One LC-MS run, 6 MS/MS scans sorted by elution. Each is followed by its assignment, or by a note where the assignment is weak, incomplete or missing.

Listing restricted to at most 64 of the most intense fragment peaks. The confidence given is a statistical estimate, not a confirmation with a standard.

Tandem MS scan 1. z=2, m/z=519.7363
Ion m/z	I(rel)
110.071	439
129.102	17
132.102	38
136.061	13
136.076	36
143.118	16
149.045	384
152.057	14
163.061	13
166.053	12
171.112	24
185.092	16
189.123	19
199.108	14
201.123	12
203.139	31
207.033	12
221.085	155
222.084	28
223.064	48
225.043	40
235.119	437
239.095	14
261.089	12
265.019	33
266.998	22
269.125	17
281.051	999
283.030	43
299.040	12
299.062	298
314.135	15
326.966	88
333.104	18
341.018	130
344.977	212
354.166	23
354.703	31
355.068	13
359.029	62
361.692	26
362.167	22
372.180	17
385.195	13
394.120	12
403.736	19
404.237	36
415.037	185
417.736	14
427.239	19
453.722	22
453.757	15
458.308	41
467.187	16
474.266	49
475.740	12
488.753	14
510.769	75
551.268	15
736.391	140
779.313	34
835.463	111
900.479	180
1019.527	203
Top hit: HPHYEDAGL
Confidence: tentative
Precursor neutral mass: 1037.458 Da
Annotation: 110.071 -> imm(H), 132.102 -> y1, 136.076 -> imm(Y), 171.112 -> y2-H2O, 189.123 -> y2, 235.119 -> b2, 354.166 -> b3-H2O, 372.180 -> b3, 779.313 -> b6

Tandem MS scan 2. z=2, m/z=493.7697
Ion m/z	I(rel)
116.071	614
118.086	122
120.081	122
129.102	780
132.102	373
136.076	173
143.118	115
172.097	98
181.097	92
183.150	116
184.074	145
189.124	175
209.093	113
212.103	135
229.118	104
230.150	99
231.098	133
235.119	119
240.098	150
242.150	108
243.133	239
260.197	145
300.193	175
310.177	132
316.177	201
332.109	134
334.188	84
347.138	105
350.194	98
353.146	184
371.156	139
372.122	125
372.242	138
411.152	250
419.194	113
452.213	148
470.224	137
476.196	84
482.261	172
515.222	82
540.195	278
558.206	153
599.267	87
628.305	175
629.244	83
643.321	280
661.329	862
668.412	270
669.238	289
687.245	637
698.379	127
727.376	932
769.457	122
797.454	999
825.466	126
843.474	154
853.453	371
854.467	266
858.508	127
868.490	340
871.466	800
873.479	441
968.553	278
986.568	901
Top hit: no reliable match
Precursor neutral mass: 985.525 Da

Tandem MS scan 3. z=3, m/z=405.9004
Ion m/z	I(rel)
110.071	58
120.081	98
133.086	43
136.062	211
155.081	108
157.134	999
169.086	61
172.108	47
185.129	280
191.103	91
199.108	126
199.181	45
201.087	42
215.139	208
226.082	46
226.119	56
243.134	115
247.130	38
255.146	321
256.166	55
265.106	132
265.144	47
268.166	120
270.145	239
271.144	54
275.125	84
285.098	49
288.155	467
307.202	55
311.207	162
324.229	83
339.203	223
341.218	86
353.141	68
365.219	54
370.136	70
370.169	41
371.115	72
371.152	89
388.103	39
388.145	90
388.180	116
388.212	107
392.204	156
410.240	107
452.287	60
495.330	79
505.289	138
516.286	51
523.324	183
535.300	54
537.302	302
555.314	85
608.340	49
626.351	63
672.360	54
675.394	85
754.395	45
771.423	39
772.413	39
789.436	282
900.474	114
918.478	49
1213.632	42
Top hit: ALLENGIIHHV
Confidence: firm
Explained intensity: 35%
Precursor neutral mass: 1214.679 Da
Annotation: 110.071 -> imm(H), 157.134 -> a2, 185.129 -> b2, 255.146 -> y2, 388.212 -> int(IHH), 392.204 -> y3, 505.289 -> y4, 516.286 -> y9++, 675.394 -> y6, 772.413 -> y7-NH3, 789.436 -> y7, 900.474 -> y8-H2O, 918.478 -> y8

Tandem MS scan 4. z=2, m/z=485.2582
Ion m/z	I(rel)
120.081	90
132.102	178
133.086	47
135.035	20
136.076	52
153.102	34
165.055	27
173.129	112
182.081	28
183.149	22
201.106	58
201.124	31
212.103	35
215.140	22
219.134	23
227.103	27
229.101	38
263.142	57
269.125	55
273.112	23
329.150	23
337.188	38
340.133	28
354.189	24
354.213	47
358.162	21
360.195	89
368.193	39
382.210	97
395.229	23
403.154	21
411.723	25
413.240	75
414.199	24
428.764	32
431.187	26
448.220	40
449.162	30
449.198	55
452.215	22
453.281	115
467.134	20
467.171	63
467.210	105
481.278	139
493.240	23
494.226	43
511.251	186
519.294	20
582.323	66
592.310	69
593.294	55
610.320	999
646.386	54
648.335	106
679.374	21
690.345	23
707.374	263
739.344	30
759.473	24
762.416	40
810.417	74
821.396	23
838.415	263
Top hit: VPNGIEPML
Confidence: good
Explained intensity: 65%
Taxon: Homo sapiens
Precursor neutral mass: 968.502 Da
Annotation: 132.102 -> y1, 201.106 -> int(PM-CO), 212.103 -> int(PN), 227.103 -> int(EP), 229.101 -> int(PM), 263.142 -> y2, 269.125 -> int(PNG), 360.195 -> y3, 368.193 -> b4, 382.210 -> int(PNGI), 414.199 -> int(NGIE), 453.281 -> a5, 481.278 -> b5, 511.251 -> int(PNGIE), 582.323 -> a6, 592.310 -> b6-H2O, 593.294 -> b6-NH3, 610.320 -> b6, 679.374 -> a7, 690.345 -> b7-NH3, 707.374 -> b7, 810.417 -> a8, 838.415 -> b8

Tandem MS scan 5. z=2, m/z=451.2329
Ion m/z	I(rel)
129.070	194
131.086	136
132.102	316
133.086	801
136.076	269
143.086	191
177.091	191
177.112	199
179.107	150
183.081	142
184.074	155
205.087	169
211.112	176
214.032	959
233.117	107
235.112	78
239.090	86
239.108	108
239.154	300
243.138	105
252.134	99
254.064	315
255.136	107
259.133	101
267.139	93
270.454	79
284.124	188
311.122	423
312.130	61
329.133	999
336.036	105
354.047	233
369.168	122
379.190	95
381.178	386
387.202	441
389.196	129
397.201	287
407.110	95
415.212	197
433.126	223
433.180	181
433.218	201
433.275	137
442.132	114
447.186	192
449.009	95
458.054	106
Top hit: none found
Precursor neutral mass: 900.451 Da

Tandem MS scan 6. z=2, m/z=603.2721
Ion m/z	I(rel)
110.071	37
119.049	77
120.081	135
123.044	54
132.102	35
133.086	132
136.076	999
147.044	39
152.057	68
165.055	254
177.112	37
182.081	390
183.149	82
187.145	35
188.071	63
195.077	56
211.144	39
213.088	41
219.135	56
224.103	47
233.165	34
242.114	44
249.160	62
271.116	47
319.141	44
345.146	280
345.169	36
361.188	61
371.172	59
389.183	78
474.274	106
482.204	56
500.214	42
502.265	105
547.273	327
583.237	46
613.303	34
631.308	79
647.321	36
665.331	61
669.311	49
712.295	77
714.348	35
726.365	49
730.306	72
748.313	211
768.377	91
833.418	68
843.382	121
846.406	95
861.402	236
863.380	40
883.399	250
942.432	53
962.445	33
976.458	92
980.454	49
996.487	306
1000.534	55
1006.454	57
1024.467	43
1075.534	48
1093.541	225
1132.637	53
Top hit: ETEPGSFLYY
Confidence: good
Explained intensity: 44%
Precursor neutral mass: 1204.530 Da
Annotation: 120.081 -> imm(F), 136.076 -> imm(Y), 182.081 -> y1, 213.088 -> b2-H2O, 224.103 -> int(PGS-H2O), 242.114 -> int(PGS), 345.146 -> y2, 389.183 -> int(PGSF), 502.265 -> int(PGSFL), 583.237 -> b6-H2O, 665.331 -> int(PGSFLY), 730.306 -> b7-H2O, 748.313 -> b7, 846.406 -> y7, 861.402 -> b8, 1006.454 -> b9-H2O, 1024.467 -> b9

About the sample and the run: Sample: Homo sapiens. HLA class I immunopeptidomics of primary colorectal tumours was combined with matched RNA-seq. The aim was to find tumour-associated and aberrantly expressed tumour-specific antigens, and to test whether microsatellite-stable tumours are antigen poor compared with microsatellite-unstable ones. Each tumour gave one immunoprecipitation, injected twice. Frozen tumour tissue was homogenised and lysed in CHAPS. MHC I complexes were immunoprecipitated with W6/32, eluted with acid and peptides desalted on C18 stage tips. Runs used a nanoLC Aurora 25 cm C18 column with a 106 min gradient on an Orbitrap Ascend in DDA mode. Conditions of this sample: material: primary tumor tissue (rectum); clinical group: rectum adenocarcinoma; extract: HLA class I peptides (W6/32 immunoprecipitation). Note that the peptides were measured with no protease digestion. The instrument in this experiment was Orbitrap Ascend.